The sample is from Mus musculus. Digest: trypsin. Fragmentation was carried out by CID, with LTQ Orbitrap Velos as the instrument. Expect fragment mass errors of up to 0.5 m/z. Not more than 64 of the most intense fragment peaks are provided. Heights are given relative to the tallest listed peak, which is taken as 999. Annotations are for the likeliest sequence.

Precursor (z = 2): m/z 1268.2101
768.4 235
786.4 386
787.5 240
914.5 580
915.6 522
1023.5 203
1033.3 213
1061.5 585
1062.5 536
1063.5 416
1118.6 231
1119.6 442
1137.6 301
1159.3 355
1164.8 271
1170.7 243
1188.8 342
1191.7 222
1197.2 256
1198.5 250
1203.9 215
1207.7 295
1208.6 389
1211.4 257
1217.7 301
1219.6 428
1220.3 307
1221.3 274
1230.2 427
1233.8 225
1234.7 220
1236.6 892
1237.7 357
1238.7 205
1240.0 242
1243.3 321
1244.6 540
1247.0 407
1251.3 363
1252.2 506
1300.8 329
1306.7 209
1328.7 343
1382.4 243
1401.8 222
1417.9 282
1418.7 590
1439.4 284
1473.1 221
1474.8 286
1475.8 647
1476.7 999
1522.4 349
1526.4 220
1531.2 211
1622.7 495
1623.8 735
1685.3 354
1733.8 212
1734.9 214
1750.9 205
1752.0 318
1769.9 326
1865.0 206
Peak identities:
- 1207.7: y9
- 1417.9: y11
- 1474.8: y12
- 786.4: b5
- 914.5: b6
- 1061.5: b7
- 1118.6: b8
- 1328.7: b10
- 768.4: b5-H2O
- 1198.5: b9-NH3
- 787.5: b5 isotope
Peptide: [TMT6plex]-ENSLLQFGPLANNGTFVQK[TMT6plex], probability 0.90
PTMs: a TMT 6/10/11-plex tag on the N-terminus and a TMT 6/10/11-plex tag on K19
Elemental formula: C109[13C]8H185N27[15N]2O33
Matched intensity: 17%
Bonds covered: 5 of 18
Source protein: Cytochrome c oxidase subunit 7A2-like, mitochondrial (Cox7a2l, E9PZS8)
Measured neutral mass: 2534.406 Da
Stretches of unproven order: E1-L5, P9-L10, A11-K19